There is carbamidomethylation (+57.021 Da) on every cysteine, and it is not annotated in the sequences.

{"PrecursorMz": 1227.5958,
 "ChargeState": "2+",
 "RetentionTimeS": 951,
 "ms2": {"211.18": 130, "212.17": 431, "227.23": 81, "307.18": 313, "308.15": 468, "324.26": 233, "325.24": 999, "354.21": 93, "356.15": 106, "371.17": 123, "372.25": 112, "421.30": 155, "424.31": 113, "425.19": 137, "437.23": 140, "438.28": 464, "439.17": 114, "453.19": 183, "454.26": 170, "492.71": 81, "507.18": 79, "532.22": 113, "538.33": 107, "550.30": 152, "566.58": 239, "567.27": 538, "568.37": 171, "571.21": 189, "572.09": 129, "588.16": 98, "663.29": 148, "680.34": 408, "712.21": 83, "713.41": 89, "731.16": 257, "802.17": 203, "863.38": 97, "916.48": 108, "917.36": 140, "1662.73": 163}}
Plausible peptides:
#1 NPLIEIISINTGCLNACTYCK, probability 0.99
Mods: only the fixed ones | Formula: C104H172N28O34S3 | Precursor error: +0.7 ppm | Share of listed intensity explained: 66% | Cleavages seen: 10 of 20 | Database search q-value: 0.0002
Labelled peaks: 212.17 is b2, 307.18 is y2, 308.15 is b3-17, 325.24 is b3, 421.30 is b4-17, 438.28 is b4, 439.17 is b4 isotope, 453.19 is y3-17, 550.30 is b5-17, 567.27 is b5, 568.37 is b5 isotope, 571.21 is y4, 663.29 is b6-17, 680.34 is b6, 731.16 is y5, 802.17 is y6, 863.38 is b8-17, 916.48 is y7

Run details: The enzyme used for digestion was trypsin. Acquisition instrument: Orbitrap Fusion Lumos. Fragment m/z values are accurate only to about 0.5.